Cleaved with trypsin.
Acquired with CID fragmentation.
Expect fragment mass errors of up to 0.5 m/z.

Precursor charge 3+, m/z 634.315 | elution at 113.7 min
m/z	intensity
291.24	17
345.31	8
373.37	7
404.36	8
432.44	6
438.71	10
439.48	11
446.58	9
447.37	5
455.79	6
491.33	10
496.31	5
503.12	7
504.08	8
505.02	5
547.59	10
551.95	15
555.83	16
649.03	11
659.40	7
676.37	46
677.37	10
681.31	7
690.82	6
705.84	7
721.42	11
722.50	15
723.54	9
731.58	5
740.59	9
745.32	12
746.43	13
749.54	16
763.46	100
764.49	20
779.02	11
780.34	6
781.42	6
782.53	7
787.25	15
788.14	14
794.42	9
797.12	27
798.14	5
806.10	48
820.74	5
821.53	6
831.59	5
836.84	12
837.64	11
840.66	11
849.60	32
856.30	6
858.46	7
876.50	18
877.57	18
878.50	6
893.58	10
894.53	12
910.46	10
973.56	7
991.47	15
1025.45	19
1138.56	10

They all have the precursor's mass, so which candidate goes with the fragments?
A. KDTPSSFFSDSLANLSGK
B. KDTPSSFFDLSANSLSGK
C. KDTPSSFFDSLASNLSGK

B = KDTPSSFFDLSANSLSGK.

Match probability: 0.99
Annotated peaks:
y8 763.46
b15^2 806.10
y7 676.37
b16^2 849.60
b15-H2O^2 797.12
y8+i 764.49
b9 1025.45
y9 876.50
y3 291.24
b14^2 749.54
y10 991.47
y8-NH3 or b7-NH3 746.43
b7-H2O or y8-H2O 745.32
b12^2 649.03
y15^2 779.02
b16-H2O^2 840.66
y14-H2O^2 721.42
y5 491.33
y9^2 438.71
b8 910.46
y11 or b10 1138.56
y7+i 677.37
b14-H2O^2 740.59
y4 404.36
b3 345.31
b13^2 705.84
y7-NH3 659.40
y9-H2O 858.46
y10-H2O 973.56
b8^2 455.79
y10^2 496.31